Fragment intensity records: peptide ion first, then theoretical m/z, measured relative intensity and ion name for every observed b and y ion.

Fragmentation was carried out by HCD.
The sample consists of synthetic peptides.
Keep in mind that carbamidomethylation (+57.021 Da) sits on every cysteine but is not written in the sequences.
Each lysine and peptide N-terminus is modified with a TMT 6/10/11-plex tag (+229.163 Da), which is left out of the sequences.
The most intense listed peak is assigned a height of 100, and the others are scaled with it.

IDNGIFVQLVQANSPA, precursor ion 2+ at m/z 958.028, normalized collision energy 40
[
1328.778, 4 [b10]
1229.709, 13 [b9]
1116.625, 38 [b8]
988.567, 39 [b7]
889.498, 95 [b6]
742.430, 100 [b5]
629.346, 48 [b4]
572.324, 13 [b3]
458.281, 39 [b2]
343.254, 15 [b1]
274.140, 11 [y3]
187.108, 81 [y2]
]

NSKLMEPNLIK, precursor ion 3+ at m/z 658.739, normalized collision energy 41
[
1372.766, 4 [b8]
1186.707, 4 [y8]
1161.670, 27 [b6]
1073.623, 8 [y7]
1032.628, 15 [b5]
942.582, 8 [y6]
901.587, 14 [b4]
816.002, 6 [y10²⁺]
813.540, 72 [y5]
799.971, 5 [b10²⁺]
788.503, 16 [b3]
743.429, 13 [b9²⁺]
716.487, 25 [y4]
686.887, 62 [b8²⁺]
629.865, 16 [b7²⁺]
602.444, 25 [y3]
581.339, 68 [b6²⁺]
516.817, 54 [b5²⁺]
489.360, 52 [y2]
451.297, 51 [b4²⁺]
431.245, 9 [b2]
394.755, 33 [b3²⁺]
376.276, 100 [y1]
344.213, 20 [b1]
]

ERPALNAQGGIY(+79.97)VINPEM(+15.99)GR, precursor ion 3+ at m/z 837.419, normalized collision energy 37
[
1336.753, 6 [b11]
1223.669, 16 [b10]
1174.496, 7 [y9]
1166.648, 8 [b9]
1109.626, 15 [b8]
981.568, 17 [b7]
931.467, 14 [y8]
910.531, 15 [b6]
896.471, 12 [b14²⁺]
839.929, 28 [b13²⁺]
832.398, 24 [y7]
796.488, 7 [b5]
790.395, 74 [b12²⁺]
719.314, 24 [y6]
683.404, 3 [b4]
668.880, 67 [b11²⁺]
612.338, 100 [b10²⁺]
605.271, 40 [y5]
583.828, 46 [b9²⁺]
555.317, 62 [b8²⁺]
515.314, 18 [b2]
508.218, 4 [y4]
491.288, 22 [b7²⁺]
455.769, 43 [b6²⁺]
398.748, 4 [b5²⁺]
379.176, 11 [y3]
359.213, 11 [b1]
342.206, 4 [b4²⁺]
303.139, 4 [y5²⁺]
258.161, 5 [b2²⁺]
232.140, 18 [y2]
175.119, 25 [y1]
]

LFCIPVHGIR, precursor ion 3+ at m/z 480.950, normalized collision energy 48
[
763.437, 2 [b4]
678.405, 15 [y6]
650.353, 26 [b3]
581.352, 7 [y5]
490.323, 60 [b2]
482.283, 21 [y4]
345.224, 22 [y3]
343.254, 100 [b1]
288.203, 3 [y2]
241.645, 10 [y4²⁺]
175.119, 25 [y1]
]

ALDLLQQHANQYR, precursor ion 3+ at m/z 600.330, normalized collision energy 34
[
1044.497, 18 [y8]
1011.604, 21 [b7]
916.438, 34 [y7]
883.545, 32 [b6]
788.380, 59 [y6]
755.486, 62 [b5]
731.404, 7 [b11²⁺]
667.375, 7 [b10²⁺]
651.321, 65 [y5]
642.402, 100 [b4]
635.836, 16 [y10²⁺]
610.353, 14 [b9²⁺]
580.284, 27 [y4]
574.835, 10 [b8²⁺]
529.318, 77 [b3]
466.241, 6 [y3]
414.291, 8 [b2]
394.694, 37 [y6²⁺]
338.182, 8 [y2]
301.207, 7 [b1]
175.119, 17 [y1]
]

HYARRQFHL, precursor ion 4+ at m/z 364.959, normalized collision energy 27
[
594.833, 17 [b7²⁺]
545.799, 6 [y8²⁺]
464.267, 1 [y7²⁺]
457.270, 1 [b5²⁺]
442.577, 100 [b8³⁺]
396.891, 12 [b7³⁺]
367.229, 7 [b1]
347.868, 6 [b6³⁺]
184.118, 7 [b1²⁺]
132.102, 17 [y1]
]

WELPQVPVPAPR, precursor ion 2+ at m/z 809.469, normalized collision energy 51
[
1073.647, 2 [y10]
982.556, 1 [b6]
960.562, 6 [y9]
883.488, 14 [b5]
755.429, 5 [b4]
735.451, 3 [y7]
658.376, 51 [b3]
636.383, 13 [y6]
545.292, 100 [b2]
539.330, 2 [y5]
440.262, 27 [y4]
416.250, 50 [b1]
343.209, 3 [y3]
272.172, 21 [y2]
175.119, 23 [y1]
]

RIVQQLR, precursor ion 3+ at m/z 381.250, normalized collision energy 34
[
854.541, 6 [b5]
756.473, 10 [y6]
726.482, 5 [b4]
643.389, 20 [y5]
598.424, 7 [b3]
544.320, 58 [y4]
484.316, 27 [b6²⁺]
427.774, 100 [b5²⁺]
416.262, 51 [y3]
386.271, 7 [b1]
363.745, 39 [b4²⁺]
299.716, 10 [b3²⁺]
288.203, 25 [y2]
272.664, 3 [y4²⁺]
250.181, 6 [b2²⁺]
193.639, 28 [b1²⁺]
175.119, 85 [y1]
]

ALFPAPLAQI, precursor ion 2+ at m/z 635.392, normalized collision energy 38
[
1010.624, 5 [b8]
939.586, 8 [b7]
826.502, 1 [b6]
729.450, 100 [b5]
658.413, 8 [b4]
561.360, 66 [b3]
541.334, 4 [y5]
414.291, 24 [b2]
331.198, 2 [y3]
301.207, 9 [b1]
260.160, 6 [y2]
132.102, 2 [y1]
]

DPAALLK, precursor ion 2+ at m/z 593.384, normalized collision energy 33
[
841.571, 92 [y6]
810.492, 12 [b6]
744.518, 5 [y5]
697.408, 21 [b5]
673.481, 13 [y4]
602.444, 16 [y3]
584.324, 12 [b4]
513.287, 7 [b3]
489.360, 21 [y2]
442.250, 3 [b2]
421.289, 5 [y6²⁺]
376.276, 28 [y1]
345.197, 100 [b1]
]

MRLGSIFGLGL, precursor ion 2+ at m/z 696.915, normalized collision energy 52
[
1091.623, 4 [b8]
1034.602, 5 [b7]
887.533, 11 [b6]
774.449, 30 [b5]
687.417, 16 [b4]
630.396, 5 [b3]
546.315, 5 [b8²⁺]
517.805, 4 [b7²⁺]
517.312, 32 [b2]
444.270, 12 [b6²⁺]
387.728, 60 [b5²⁺]
361.211, 70 [b1]
359.229, 3 [y4]
189.123, 66 [y2]
132.102, 100 [y1]
]

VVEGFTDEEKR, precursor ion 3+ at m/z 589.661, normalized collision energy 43
[
1438.738, 2 [y10]
1339.669, 3 [y9]
1235.599, 2 [b9]
1210.627, 7 [y8]
1153.605, 2 [y7]
1106.557, 3 [b8]
1006.537, 4 [y6]
977.514, 14 [b7]
905.489, 3 [y5]
862.487, 3 [b6]
796.932, 7 [b10²⁺]
790.462, 7 [y4]
761.440, 13 [b5]
719.872, 17 [y10²⁺]
670.338, 8 [y9²⁺]
614.371, 50 [b4]
605.817, 14 [y8²⁺]
577.306, 2 [y7²⁺]
557.350, 32 [b3]
532.377, 11 [y2]
503.772, 4 [y6²⁺]
453.248, 5 [y5²⁺]
428.307, 46 [b2]
395.735, 87 [y4²⁺]
331.213, 24 [y3²⁺]
329.239, 100 [b1]
266.692, 92 [y2²⁺]
175.119, 85 [y1]
]